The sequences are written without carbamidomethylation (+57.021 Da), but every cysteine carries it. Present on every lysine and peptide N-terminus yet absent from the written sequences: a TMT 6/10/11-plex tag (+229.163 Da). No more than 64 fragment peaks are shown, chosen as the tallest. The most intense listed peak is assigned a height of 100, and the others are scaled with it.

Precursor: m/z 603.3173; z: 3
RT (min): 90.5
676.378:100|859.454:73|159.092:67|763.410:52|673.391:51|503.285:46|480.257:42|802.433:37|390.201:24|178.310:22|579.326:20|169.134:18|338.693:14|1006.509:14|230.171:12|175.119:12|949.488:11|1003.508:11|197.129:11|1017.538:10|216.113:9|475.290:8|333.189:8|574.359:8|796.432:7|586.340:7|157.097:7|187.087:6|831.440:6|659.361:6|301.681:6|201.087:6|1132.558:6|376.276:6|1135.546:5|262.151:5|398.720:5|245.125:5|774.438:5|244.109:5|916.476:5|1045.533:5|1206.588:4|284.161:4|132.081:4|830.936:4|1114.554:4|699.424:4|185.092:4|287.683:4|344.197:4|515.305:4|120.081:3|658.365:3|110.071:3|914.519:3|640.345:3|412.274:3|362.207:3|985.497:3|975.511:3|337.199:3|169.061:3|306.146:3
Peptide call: CLVAEGWSPVFASR
Chance of being right: 99%
Other possibilities: none
Formula: C79[13C]4H127N20[15N]O22S; Error: +0.6 ppm; Matched intensity: 85%; Backbone bonds with an ion: 13 of 13; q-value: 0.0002; Order not shown by the fragments: none
Ion assignments: 175.119 = y1, 262.151 = y2, 333.189 = y3, 480.257 = y4, 579.326 = y5, 676.378 = y6, 338.693 = y6²⁺, 763.410 = y7, 949.488 = y8, 1006.509 = y9, 1135.546 = y10, 1206.588 = y11, 390.201 = b1, 503.285 = b2, 673.391 = b4, 802.433 = b5, 859.454 = b6, 1045.533 = b7, 1132.558 = b8, 245.125 = y2-NH3, 658.365 = y6-H2O, 1114.554 = b8-H2O, 362.207 = a1, 475.290 = a2, 574.359 = a3, 774.438 = a5, 1017.538 = a7, 157.097 = internal SP-CO, 169.134 = internal PV-CO, 185.092 = internal SP, 197.129 = internal PV, 201.087 = internal AE, 216.113 = internal GW-CO, 244.109 = internal GW, 284.161 = internal SPV, 306.146 = internal FAS, 344.197 = internal PVF, 120.081 = immonium F, 159.092 = immonium W, 230.171 = cleaved tag

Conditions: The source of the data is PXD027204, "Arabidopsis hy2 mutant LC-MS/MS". In terms of species, the sample is from Arabidopsis thaliana. Sample conditions: strain: Col-4; material: seedlings; genotype: wild type; medium: half-strength Murashige and Skoog, 1% sucrose, agar; fraction: 5. The protease here was trypsin. Mass spectrometer Orbitrap Fusion Lumos, fragmentation HCD.